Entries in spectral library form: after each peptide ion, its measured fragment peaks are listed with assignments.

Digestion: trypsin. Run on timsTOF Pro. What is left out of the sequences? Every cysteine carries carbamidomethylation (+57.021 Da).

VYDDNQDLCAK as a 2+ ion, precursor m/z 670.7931
235.143: 8 [a2]
279.085: 4
292.131: 5
345.100: 4
345.176: 4
378.176: 24 [y3]
388.159: 4
394.124: 11 [internal-YDD]
456.137: 6
463.149: 4
471.728: 5
475.195: 7
484.141: 5
488.131: 4
488.249: 4
490.723: 4
491.265: 12 [y4]
513.218: 4
517.208: 4 [internal-QDLC]
536.247: 8
553.201: 4
554.134: 4
562.209: 4
573.251: 9
581.244: 7
585.302: 4
586.696: 4
588.190: 6
593.252: 9
606.295: 20 [y5]
607.240: 5 [b5]
616.264: 4
619.198: 5
620.235: 5
636.640: 4
639.766: 4
652.804: 4
654.221: 4
656.815: 5
661.780: 7 [parent-H2O++]
661.814: 14
701.270: 6
718.326: 10
734.347: 19 [y6]
735.295: 5 [b6]
787.363: 4
805.379: 7
815.361: 5
820.379: 7
831.361: 8 [y7-NH3]
844.282: 5
847.311: 5
848.397: 10 [y7]
921.433: 7
932.338: 4
934.362: 5
942.446: 18
946.392: 7 [b8-NH3]
963.424: 23 [b8]
1060.429: 7 [y9-H2O]
1061.414: 8 [y9-NH3]
1078.450: 100 [y9]
1241.507: 21 [y10]
1322.620: 33
ID confidence: near certain

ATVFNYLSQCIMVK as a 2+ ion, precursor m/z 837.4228
254.148: 20 [b3-H2O]
272.159: 7 [b3]
316.112: 6
348.186: 4
374.207: 5
377.218: 13 [y3]
380.156: 6
387.147: 5
426.185: 5
488.207: 7
490.306: 12 [y4]
493.238: 4
497.260: 5
498.230: 8
511.211: 4
516.243: 17 [b5-NH3]
524.248: 5 [internal-VFNY]
533.271: 9 [b5]
537.266: 5
538.266: 5 [internal-FNYL]
571.271: 8
579.243: 7
583.320: 5
607.285: 5
620.253: 4
631.259: 4
632.296: 6
644.337: 4
650.328: 41 [y5]
650.776: 4
652.307: 6
661.294: 5
668.336: 12 [a6]
678.313: 20 [b6-H2O]
696.334: 16 [b6]
700.374: 4
702.344: 6
709.374: 7
710.359: 5
719.312: 7
735.346: 7
743.371: 4
743.859: 5
760.367: 12
778.394: 18 [y6]
791.403: 8 [b7-H2O]
792.389: 7 [b7-NH3]
814.939: 4
817.395: 4
865.423: 100 [y7]
878.442: 4 [b8-H2O]
879.403: 4
978.507: 80 [y8]
1008.492: 8
1107.566: 4
1141.569: 40 [y9]
1178.619: 6
1255.614: 57 [y10]
1255.631: 7
1258.633: 10
1401.686: 16
1419.738: 9
1654.785: 5
1657.820: 10
ID confidence: near certain

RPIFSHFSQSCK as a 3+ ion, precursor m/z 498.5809
212.127: 4
293.170: 3
315.561: 4
325.236: 4
328.641: 5
339.248: 6 [a3]
355.721: 4
360.696: 7 [b6-H2O++]
367.241: 9 [b3]
372.165: 5 [internal-FSH]
394.178: 17 [y3]
423.198: 4
429.237: 5
443.238: 15 [b7++]
447.196: 6 [y7++]
459.068: 4
469.291: 5
486.318: 14 [a4]
489.117: 4
490.716: 4 [y8++]
505.204: 15 [y4-NH3]
514.312: 31 [b4]
520.272: 4
522.233: 8 [y4]
524.285: 8
525.263: 4
541.332: 8
546.734: 4
550.782: 5 [b9++]
555.246: 4 [y9-H2O++]
555.317: 14
555.343: 9
557.348: 7
563.301: 4
568.778: 4
571.330: 6
572.332: 7
573.349: 76 [a5]
573.369: 5
583.325: 30 [b5-H2O]
585.328: 13
591.256: 5 [y5-H2O]
594.298: 7 [b10++]
600.360: 8
601.342: 100 [b5]
609.263: 35 [y5]
609.297: 7
610.258: 4
619.250: 4
674.314: 8 [b11++]
674.826: 4
679.352: 5
693.383: 10
708.397: 8
710.403: 50 [a6]
720.396: 6 [b6-H2O]
738.398: 75 [b6]
756.331: 35 [y6]
857.474: 10
867.458: 10 [b7-H2O]
944.512: 8
954.483: 10 [b8-H2O]
971.506: 46
989.528: 13
ID confidence: near certain